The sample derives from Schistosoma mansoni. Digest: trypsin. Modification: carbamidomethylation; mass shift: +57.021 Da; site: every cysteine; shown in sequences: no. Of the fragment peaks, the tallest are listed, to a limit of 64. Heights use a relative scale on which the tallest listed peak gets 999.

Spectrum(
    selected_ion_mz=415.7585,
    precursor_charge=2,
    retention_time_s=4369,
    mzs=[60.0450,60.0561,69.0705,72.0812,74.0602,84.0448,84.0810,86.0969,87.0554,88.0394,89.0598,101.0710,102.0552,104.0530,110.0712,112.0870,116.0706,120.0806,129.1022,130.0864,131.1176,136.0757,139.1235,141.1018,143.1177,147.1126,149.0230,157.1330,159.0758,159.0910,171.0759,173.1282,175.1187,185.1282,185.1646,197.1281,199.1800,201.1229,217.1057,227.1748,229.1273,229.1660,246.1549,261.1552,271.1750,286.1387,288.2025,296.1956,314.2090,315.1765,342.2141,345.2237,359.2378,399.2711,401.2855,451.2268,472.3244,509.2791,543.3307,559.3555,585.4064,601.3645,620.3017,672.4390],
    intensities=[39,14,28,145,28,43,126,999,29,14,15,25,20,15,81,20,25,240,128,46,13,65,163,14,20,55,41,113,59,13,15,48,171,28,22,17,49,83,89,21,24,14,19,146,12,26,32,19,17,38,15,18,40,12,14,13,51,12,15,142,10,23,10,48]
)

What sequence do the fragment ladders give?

For precursor m/z 415.7585 and charge 2+: neutral mass 829.502 Da.

We read the y series from the C-terminus, starting from water plus a proton (19.018):
y1 175.1187: +156.1009 = R
y2 246.1549: +71.0362 = A
y3 359.2378: +113.0829 = L/I
y4 472.3244: +113.0866 = L/I
y5 559.3555: +87.0311 = S
y6 672.4390: +113.0835 = L/I
From the last y ion to the whole peptide (MH+): 158.07 = perhaps A + S, or G + T (order unknown)

Result: [gap 158.07]LSLLAR, incomplete where a mass is shown. Leu and Ile weigh the same, so both are written L.

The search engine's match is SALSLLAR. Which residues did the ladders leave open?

SA weighs 158.069, for the gap of 158.07.
Peptide mass: 829.502 Da (calculated).

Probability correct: 0.95
Fragment annotation:
| m/z | ion |
|---|---|
| 175.12 | y1 |
| 246.15 | y2 |
| 359.24 | y3 |
| 472.32 | y4 |
| 559.36 | y5 |
| 672.44 | y6 |
| 159.08 | b2 |
| 229.13 | y2-NH3 |
| 342.21 | y3-NH3 |
| 271.18 | y5-H2O++ |
| 60.05 | a1 |
| 157.13 | internal AL-CO |
| 173.13 | internal LS-CO |
| 185.13 | internal AL |
| 199.18 | internal LL-CO |
| 201.12 | internal LS |
| 227.17 | internal LL |
| 296.20 | internal LSL-H2O |
| 314.21 | internal LSL |
| 86.10 | imm L/I |
| 112.09 | imm R-NH3 |